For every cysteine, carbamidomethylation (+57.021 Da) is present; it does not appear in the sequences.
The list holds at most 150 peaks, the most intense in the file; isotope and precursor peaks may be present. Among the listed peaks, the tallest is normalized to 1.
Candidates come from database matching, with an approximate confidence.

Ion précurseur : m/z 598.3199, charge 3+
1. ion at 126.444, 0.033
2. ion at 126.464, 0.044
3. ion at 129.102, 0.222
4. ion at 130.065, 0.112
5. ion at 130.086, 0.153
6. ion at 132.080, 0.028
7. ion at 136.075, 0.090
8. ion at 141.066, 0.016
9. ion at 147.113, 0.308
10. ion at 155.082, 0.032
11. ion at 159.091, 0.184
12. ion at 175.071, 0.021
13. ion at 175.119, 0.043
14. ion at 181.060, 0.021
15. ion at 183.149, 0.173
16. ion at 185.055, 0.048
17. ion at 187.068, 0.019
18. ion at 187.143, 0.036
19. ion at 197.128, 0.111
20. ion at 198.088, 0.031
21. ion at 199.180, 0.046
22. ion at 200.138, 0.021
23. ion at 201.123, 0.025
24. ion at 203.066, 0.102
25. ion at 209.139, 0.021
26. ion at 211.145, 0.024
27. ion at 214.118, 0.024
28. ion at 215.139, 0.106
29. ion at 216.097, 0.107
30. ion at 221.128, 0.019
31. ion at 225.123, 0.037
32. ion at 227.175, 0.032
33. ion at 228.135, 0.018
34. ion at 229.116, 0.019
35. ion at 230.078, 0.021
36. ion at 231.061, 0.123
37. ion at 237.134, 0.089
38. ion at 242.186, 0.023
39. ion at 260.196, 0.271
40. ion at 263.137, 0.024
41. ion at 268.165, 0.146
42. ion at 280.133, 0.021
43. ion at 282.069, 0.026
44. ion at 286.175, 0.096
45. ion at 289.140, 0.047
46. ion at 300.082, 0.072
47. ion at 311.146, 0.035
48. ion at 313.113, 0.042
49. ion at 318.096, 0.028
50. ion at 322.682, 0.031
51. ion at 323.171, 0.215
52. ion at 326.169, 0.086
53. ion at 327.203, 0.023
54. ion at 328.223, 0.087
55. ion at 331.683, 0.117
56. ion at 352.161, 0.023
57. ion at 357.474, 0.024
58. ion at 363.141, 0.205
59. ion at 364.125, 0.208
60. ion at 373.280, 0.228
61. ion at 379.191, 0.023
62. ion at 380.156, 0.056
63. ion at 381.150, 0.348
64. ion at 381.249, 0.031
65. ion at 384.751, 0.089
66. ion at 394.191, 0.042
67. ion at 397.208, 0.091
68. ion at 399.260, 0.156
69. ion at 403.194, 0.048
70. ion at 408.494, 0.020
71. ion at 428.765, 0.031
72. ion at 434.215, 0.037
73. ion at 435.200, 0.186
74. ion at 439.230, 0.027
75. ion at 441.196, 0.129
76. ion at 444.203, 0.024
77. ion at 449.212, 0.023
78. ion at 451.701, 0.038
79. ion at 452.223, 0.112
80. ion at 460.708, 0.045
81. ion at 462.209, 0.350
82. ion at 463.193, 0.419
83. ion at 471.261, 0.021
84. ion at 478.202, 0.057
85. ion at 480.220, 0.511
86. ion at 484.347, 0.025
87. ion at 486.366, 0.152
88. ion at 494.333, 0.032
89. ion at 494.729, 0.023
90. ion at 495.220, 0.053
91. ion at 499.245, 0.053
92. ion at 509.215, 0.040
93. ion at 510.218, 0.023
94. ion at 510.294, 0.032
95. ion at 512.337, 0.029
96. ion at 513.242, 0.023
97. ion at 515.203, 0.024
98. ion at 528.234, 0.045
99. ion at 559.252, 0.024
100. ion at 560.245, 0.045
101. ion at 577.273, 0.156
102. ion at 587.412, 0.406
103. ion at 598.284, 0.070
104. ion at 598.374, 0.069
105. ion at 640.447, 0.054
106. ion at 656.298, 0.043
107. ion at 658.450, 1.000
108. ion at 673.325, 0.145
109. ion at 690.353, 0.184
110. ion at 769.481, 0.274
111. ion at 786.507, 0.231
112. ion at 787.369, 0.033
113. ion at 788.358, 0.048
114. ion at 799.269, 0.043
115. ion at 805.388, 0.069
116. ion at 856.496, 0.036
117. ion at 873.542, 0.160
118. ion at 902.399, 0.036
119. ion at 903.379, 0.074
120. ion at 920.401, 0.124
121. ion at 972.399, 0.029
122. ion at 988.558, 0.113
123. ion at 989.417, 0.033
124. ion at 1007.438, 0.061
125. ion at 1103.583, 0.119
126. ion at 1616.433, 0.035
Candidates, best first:
* QDHVPIDDSQATLLLK (99%)
PTMs: none
Formula: C78H129N21O27
Monoisotopic mass: 1791.9367 Da
Mass error: +0.7 ppm
Explained intensity: 77%
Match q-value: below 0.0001
Protein: Spo76 protein (SPO76, Q9UVY6)
Species: Sordaria macrospora
Precursor neutral mass: 1791.938 Da
Peaks accounted for: y1-H2O 129.102 | y1-NH3 130.086 | y1 147.113 | internal-DS-CO 175.071 | internal-PI-CO 183.149 | internal-DS-H2O 185.055 | y3²⁺ 187.143 | internal-VP 197.128 | internal-LL-CO 199.180 | internal-ID-CO 201.123 | internal-DS 203.066 | internal-HV-CO 209.139 | internal-PI 211.145 | internal-TL 215.139 | a2 216.097 | internal-LL 227.175 | internal-ID 229.116 | internal-DD 231.061 | internal-HV 237.134 | y2-H2O 242.186 | y2 260.196 | internal-ATL-H2O 268.165 | b5-H2O²⁺ 280.133 | internal-ATL 286.175 | b5²⁺ 289.140 | internal-PID 326.169 | internal-TLL 328.223 | internal-DHV 352.161 | b3-H2O 363.141 | b3-NH3 364.125 | y3 373.280 | b3 381.150 | y7-H2O²⁺ 384.751 | b7-H2O²⁺ 394.191 | internal-ATLL 399.260 | b7²⁺ 403.194 | y8-NH3²⁺ 428.765 | internal-PIDD 441.196 | internal-DHVP 449.212 | b8-H2O²⁺ 451.701 | a4 452.223 | b8²⁺ 460.708 | b4-H2O 462.209 | b4-NH3 463.193 | b4 480.220 | y4 486.366 | b9-H2O²⁺ 495.220 | b5-NH3 560.245 | b5 577.273 | y5 587.412 | y6-H2O 640.447 | y6 658.450 | b6-NH3 673.325 | b6 690.353 | y7-NH3 769.481 | y7 786.507 | b7-H2O 787.369 | b7-NH3 788.358 | b7 805.388 | y8 873.542 | b8-H2O 902.399 | b8-NH3 903.379 | b8 920.401 | y9 988.558 | b9 1007.438 | y10 1103.583

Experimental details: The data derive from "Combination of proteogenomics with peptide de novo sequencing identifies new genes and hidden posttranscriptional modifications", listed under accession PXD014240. In terms of species, the sample is from Sordaria macrospora. Mycelium ground in liquid nitrogen, buffer extraction, ethanol precipitation, trypsin or GluC digestion; fractionated peptides on Ultimate 3000 nanoLC with Q Exactive HF, or unfractionated on Orbitrap Fusion Lumos for label-free quantification and PRM; PEAKS searches. The sample: strain: R19027 (wild type); genotype: wild type; genome: PRJNA391581; material: mycelium; time: 7 days; medium: BMM liquid medium; method: trypsin digestion, pH 8. Peptides were generated by digestion with trypsin.